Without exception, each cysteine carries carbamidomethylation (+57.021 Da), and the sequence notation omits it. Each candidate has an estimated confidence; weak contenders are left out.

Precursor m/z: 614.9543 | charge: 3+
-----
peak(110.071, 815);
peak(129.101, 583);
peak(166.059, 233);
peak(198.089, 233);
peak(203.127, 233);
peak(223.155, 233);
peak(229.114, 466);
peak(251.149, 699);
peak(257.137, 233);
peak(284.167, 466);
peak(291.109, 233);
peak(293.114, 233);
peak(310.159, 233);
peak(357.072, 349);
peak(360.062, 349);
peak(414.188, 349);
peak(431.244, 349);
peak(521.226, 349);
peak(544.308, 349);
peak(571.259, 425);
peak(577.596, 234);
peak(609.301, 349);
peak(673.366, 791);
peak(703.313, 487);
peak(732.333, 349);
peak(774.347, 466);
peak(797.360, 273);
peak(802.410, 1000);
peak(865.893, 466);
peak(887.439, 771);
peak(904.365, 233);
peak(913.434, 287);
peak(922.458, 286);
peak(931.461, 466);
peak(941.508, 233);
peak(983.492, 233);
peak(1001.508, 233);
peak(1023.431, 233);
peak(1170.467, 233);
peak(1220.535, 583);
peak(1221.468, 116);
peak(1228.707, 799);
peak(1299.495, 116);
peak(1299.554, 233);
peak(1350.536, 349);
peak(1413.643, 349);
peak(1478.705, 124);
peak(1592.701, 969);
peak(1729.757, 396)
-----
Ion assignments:
H immonium	110.071
y1-H2O+	129.101
a2+	223.155
b2+	251.149
y2+	284.167
y3+	431.244
b9++	521.226
y5+	673.366
y6+	802.410
y7-H2O+	913.434
y7+	931.461
b9-H2O+	1023.431
y10+	1220.535
y13+	1592.701
y14+	1729.757
Best candidate: LHDKESSDEEEIFHK [99%]
Bond coverage: 8 of 14
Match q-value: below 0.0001

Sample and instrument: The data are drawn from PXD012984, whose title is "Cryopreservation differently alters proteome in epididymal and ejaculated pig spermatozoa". Origin (species): Sus scrofa domesticus. The sample: material: spermatozoa. Enzyme: trypsin. The peptides were measured on TripleTOF 5600.